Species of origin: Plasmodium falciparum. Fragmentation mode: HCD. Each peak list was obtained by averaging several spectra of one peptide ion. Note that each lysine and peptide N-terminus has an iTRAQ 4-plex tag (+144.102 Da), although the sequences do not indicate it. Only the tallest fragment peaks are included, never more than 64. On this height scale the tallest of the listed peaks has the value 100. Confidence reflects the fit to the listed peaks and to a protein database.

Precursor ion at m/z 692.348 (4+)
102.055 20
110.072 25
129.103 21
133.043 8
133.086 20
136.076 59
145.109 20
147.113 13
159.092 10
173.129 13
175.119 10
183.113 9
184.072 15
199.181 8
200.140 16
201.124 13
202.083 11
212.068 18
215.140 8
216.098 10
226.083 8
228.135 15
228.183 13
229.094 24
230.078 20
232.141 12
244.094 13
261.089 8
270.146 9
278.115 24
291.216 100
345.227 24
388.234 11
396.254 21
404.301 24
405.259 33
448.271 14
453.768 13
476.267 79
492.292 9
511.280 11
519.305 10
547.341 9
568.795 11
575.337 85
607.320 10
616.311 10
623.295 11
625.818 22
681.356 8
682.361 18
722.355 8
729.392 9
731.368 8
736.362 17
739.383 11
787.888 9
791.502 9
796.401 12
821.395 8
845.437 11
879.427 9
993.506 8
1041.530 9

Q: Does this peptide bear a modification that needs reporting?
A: None to report.

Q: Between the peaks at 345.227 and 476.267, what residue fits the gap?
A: Gap of 131.040 observed, consistent with residue mass 131.040 for methionine (M).

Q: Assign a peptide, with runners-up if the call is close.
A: SIMVPTSSNNNNLNDDDKNNK
Posterior probability: 99%
Other candidates: -

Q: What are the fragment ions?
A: 145.109: cleaved tag, 184.072: int SN-H2O, 200.140: int NL-CO, 202.083: int SN, 228.135: int NL, 229.094: int NN, 230.078: int ND, 232.141: b1, 291.216: y1, 345.227: b2, 388.234: y2-NH3, 396.254: y4++, 405.259: y2, 448.271: a3, 453.768: y5++, 476.267: b3, 511.280: y6++, 519.305: y3, 547.341: a4, 568.795: y7++, 575.337: b4, 616.311: int DKNN, 625.818: y8++, 682.361: y9++, 739.383: y10++, 787.888: y11-NH3++, 791.502: y4, 796.401: y11++

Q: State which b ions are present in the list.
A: b1, b2, b3 and b4.

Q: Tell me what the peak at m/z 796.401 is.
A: The ion observed at m/z 796.401 is y11++. It represents the last 11 residues (NNLNDDDKNNK), charge 2+.